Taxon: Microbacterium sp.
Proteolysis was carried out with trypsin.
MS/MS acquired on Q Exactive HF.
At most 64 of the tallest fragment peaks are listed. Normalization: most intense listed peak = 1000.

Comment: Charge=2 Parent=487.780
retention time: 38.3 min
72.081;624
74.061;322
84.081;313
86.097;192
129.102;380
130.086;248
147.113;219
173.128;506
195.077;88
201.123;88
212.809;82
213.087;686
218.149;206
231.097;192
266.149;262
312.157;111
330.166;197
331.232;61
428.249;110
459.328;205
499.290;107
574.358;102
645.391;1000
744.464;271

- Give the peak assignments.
  72.081 = V immonium | 74.061 = T immonium | 84.081 = K-NH3 immonium | 86.097 = L/I immonium | 129.102 = y1-H2O | 130.086 = y1-NH3 | 147.113 = y1 | 201.123 = y2-NH3 | 213.087 = b2-H2O | 218.149 = y2 | 231.097 = b2 | 312.157 = b3-H2O | 330.166 = b3 | 331.232 = y3 | 428.249 = internal-ADKL | 459.328 = y4 | 574.358 = y5 | 645.391 = y6 | 744.464 = y7

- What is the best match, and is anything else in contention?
  [+42.0106]-STVADKLAK
P(correct): 0.99
Next best: none found